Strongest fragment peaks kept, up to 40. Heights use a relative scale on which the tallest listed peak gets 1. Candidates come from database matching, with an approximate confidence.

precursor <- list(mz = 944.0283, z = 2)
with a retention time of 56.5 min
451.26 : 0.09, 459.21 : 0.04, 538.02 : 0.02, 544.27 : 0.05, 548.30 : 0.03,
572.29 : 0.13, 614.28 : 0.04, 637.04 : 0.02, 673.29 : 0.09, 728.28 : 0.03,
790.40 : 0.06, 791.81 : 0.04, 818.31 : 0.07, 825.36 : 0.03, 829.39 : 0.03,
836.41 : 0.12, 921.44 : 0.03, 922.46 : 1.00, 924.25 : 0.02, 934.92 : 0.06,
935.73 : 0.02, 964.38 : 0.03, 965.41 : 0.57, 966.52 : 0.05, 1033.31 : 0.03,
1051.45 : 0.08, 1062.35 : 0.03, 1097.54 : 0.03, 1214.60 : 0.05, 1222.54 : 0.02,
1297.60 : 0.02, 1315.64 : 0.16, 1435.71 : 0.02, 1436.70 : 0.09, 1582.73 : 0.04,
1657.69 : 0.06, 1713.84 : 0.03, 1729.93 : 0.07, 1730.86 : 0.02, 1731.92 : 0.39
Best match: (+304.21)-PGITYEPPNYK(+304.21)
Assignment confidence: 99%
Modified residues: a TMTpro tag on the N-terminus and a TMTpro tag on K11; Chemical formula: C76[13C]14H137N15[15N]4O24; Monoisotopic mass: 1886.0435 Da; Share of listed intensity explained: 73%; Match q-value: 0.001; Source protein: Myosin-binding protein C, cardiac-type (MYBPC3, Q14896); Precursor neutral mass: 1886.042 Da
Fragment ions:
451.26 : 0.09 <y1>, 459.21 : 0.04 <b2>, 538.02 : 0.02 <n/a>, 544.27 : 0.05 <a3>, 548.30 : 0.03 <n/a>,
572.29 : 0.13 <b3>, 614.28 : 0.04 <y2>, 637.04 : 0.02 <n/a>, 673.29 : 0.09 <b4>, 728.28 : 0.03 <y3>,
790.40 : 0.06 <n/a>, 791.81 : 0.04 <n/a>, 818.31 : 0.07 <b5-H2O>, 825.36 : 0.03 <y4>, 829.39 : 0.03 <n/a>,
836.41 : 0.12 <b5>, 921.44 : 0.03 <n/a>, 922.46 : 1.00 <y5>, 924.25 : 0.02 <n/a>, 934.92 : 0.06 <parent-H2O^2>,
935.73 : 0.02 <n/a>, 964.38 : 0.03 <n/a>, 965.41 : 0.57 <b6>, 966.52 : 0.05 <b6+i>, 1033.31 : 0.03 <n/a>,
1051.45 : 0.08 <y6>, 1062.35 : 0.03 <n/a>, 1097.54 : 0.03 <n/a>, 1214.60 : 0.05 <y7>, 1222.54 : 0.02 <n/a>,
1297.60 : 0.02 <y8-H2O>, 1315.64 : 0.16 <y8>, 1435.71 : 0.02 <n/a>, 1436.70 : 0.09 <b10>, 1582.73 : 0.04 <n/a>,
1657.69 : 0.06 <n/a>, 1713.84 : 0.03 <n/a>, 1729.93 : 0.07 <n/a>, 1730.86 : 0.02 <n/a>, 1731.92 : 0.39 <n/a>

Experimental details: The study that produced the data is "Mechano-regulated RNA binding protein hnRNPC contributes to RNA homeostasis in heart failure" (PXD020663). The specimen is from Homo sapiens. FASP tryptic digestion, TMTpro 16-plex or TMT 10-plex labelling, basic reversed-phase prefractionation into 10 concatenated fractions, nanoLC on C18 Orbitrap Fusion Lumos, data-dependent SPS-MS3 reporter quantitation. Proteins were proteolysed with trypsin. Peptides were fragmented with CID and the spectra were recorded on Orbitrap Fusion Lumos. Fragment m/z values are accurate only to about 0.5.